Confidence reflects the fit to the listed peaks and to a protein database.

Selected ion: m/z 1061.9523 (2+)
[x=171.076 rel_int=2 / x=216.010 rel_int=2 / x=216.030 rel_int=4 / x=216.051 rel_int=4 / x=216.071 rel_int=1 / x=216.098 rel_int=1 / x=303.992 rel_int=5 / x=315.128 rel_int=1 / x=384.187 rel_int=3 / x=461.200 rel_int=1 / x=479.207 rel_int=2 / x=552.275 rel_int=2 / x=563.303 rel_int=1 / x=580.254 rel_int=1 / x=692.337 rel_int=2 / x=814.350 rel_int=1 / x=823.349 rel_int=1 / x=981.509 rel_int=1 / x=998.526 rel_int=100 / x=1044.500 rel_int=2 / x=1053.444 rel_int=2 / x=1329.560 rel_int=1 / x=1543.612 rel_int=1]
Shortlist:
- APNTPASGANGDGSMSQTQSGST, probability 0.60
Observed mass: 2121.890 Da
Peak assignments:
- y5, 479.207
- y6 +T, 580.254
- b4, 384.187
- b6 +PA, 552.275
- b12, 1053.444
- y5-H2O, 461.200

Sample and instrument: The origin of the sample is Bos taurus. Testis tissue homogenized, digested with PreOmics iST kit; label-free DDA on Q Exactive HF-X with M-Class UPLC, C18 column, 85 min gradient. enzyme=trypsin. Method used for fragmentation: HCD.